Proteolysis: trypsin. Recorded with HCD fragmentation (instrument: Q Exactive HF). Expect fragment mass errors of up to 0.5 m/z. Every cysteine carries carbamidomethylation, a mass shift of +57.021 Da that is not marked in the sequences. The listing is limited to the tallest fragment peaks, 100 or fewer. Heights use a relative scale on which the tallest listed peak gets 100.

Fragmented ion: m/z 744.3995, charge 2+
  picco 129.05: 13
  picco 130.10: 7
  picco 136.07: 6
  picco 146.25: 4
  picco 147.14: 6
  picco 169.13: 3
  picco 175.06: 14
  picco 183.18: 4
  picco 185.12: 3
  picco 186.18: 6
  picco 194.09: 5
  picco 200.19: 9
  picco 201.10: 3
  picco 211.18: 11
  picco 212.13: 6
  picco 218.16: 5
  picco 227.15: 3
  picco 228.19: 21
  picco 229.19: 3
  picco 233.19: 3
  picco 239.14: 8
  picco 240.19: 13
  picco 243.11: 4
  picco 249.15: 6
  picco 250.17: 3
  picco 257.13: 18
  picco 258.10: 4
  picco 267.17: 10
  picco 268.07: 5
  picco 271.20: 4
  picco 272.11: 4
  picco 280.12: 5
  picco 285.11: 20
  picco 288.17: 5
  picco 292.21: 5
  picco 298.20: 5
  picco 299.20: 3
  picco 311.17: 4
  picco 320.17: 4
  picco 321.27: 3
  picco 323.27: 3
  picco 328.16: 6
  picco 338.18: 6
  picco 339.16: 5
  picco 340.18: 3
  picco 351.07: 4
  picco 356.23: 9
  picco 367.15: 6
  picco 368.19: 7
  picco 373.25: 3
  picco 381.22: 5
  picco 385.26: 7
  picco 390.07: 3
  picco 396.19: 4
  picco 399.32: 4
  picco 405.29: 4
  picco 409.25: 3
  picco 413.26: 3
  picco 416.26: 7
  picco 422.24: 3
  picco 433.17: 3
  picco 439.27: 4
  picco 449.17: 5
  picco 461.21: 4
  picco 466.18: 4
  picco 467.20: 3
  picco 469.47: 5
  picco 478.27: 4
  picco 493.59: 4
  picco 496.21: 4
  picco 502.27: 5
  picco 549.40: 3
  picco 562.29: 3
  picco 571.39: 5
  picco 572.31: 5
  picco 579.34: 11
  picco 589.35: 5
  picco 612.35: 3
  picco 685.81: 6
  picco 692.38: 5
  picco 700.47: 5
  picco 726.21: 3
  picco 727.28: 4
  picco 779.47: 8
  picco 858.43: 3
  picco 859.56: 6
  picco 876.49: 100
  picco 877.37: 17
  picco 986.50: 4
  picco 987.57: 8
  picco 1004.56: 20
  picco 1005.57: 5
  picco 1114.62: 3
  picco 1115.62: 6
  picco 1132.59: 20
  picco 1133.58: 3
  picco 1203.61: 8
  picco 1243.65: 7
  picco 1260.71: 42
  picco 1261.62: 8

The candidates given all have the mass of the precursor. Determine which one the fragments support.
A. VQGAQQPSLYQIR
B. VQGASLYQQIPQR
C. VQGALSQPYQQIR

Best fit: A
Count of matched b and y ions: 16 for A, 9 for B and 11 for C.

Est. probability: 99%
Assigned peaks: 175.06 = y1, 288.17 = y2, 416.26 = y3, 579.34 = y4, 779.47 = y6, 876.49 = y7, 1004.56 = y8, 1132.59 = y9, 1203.61 = y10, 1260.71 = y11, 228.19 = b2, 285.11 = b3, 356.23 = b4, 612.35 = b6, 271.20 = y2-NH3, 562.29 = y4-NH3, 858.43 = y7-H2O, 986.50 = y8-H2O, 987.57 = y8-NH3, 1114.62 = y9-H2O, 1115.62 = y9-NH3, 1243.65 = y11-NH3, 211.18 = b2-NH3, 267.17 = b3-H2O, 338.18 = b4-H2O, 466.18 = b5-H2O, 200.19 = a2, 257.13 = a3, 328.16 = a4, 136.07 = immonium Y, 877.37 = y7 13C, 1005.57 = y8 13C, 1133.58 = y9 13C, 1261.62 = y11 13C